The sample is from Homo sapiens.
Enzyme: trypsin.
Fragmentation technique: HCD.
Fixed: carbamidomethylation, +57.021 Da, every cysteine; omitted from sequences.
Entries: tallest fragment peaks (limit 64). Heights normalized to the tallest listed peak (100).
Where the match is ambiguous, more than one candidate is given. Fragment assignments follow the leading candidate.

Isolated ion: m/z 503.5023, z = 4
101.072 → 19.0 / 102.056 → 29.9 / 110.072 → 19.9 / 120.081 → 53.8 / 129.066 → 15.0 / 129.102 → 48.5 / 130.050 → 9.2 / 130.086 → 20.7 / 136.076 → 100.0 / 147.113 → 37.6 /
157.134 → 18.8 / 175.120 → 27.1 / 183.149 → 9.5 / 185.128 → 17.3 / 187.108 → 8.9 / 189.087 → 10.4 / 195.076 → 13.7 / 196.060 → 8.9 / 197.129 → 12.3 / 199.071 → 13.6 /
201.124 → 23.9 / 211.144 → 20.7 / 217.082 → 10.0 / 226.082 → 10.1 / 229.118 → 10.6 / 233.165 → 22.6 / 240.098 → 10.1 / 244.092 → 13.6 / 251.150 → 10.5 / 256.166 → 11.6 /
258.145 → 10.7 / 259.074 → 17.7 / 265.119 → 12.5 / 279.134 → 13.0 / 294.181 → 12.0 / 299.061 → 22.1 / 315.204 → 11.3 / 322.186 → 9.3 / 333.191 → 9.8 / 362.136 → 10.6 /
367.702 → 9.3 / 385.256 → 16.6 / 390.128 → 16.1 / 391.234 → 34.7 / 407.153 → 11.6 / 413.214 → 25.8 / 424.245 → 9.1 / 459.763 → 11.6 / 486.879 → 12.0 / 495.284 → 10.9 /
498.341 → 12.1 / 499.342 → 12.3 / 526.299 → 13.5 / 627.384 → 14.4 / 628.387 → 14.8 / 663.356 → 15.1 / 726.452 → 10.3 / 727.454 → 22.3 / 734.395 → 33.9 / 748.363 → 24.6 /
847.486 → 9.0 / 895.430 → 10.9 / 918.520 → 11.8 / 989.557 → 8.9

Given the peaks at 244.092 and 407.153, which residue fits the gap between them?
Spacing 163.061 -> tyrosine (Y), residue mass 163.063.

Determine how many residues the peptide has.
Its length is 18 residues.

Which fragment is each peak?
147.11 (y1), 413.21 (y3), 526.30 (y4), 663.36 (y5), 734.40 (y6), 367.70 (y6++), 847.49 (y7), 424.25 (y7++), 918.52 (y8), 459.76 (y8++), 989.56 (y9), 495.28 (y9++), 244.09 (b2), 407.15 (b3), 129.10 (y1-H2O), 130.09 (y1-NH3), 258.15 (y2-H2O), 226.08 (b2-H2O), 390.13 (b3-NH3), 101.07 (a1), 256.17 (internal-LAA), 322.19 (internal-IAH), 102.06 (imm(E)), 110.07 (imm(H)), 136.08 (imm(Y))

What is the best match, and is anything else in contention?
  QDYASSEQLAAIAHLHEK | near certain

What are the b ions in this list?
b2 and b3.

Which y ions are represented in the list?
y1, y3, y4, y5, y6, y7, y8 and y9.

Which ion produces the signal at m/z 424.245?
Ion y7++ is the peak at m/z 424.245: the last 7 residues (IAHLHEK), charge 2+.